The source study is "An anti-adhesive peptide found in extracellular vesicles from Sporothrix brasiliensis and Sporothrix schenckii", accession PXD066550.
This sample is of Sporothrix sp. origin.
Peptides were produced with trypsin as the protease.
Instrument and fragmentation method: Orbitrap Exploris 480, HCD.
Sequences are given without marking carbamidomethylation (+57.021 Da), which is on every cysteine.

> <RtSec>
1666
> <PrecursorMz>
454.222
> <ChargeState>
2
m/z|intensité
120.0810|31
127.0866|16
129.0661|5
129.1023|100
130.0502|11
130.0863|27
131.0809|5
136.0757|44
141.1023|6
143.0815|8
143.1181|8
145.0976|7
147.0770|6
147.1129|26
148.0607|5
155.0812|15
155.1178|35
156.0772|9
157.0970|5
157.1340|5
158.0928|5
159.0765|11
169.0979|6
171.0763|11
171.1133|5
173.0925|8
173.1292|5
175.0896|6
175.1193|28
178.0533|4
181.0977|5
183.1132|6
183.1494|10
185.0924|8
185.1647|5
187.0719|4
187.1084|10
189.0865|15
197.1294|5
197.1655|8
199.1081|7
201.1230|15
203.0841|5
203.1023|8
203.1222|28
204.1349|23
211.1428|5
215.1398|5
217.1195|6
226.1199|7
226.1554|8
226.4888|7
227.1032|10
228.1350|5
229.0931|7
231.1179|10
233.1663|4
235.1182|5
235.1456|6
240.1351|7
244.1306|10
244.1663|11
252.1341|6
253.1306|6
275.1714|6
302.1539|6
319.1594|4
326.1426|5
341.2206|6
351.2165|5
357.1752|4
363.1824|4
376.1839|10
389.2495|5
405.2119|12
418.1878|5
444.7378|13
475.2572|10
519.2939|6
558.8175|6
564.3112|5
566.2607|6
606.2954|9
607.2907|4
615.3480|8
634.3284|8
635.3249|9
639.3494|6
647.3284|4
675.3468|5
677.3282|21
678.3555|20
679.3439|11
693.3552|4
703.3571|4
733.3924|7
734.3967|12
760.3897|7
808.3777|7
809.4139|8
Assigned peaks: {"129.1023": "y1-H2O", "203.1222": "a2", "130.0863": "y1-NH3", "147.1129": "y1", "204.1349": "y2", "677.3282": "y7", "475.2572": "y5", "187.1084": "y2-NH3", "231.1179": "b2", "376.1839": "y4", "606.2954": "y6", "808.3777": "y8", "302.1539": "b3", "319.1594": "y3"}
Rank 1: VMAMVGDGK - 99%
Elemental formula: C37H66N10O12S2; Bonds covered: 8 of 8; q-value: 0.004; Precursor neutral mass: 906.429 Da; Cleavage: one end was not made by the enzyme; Residues the ladder does not order: none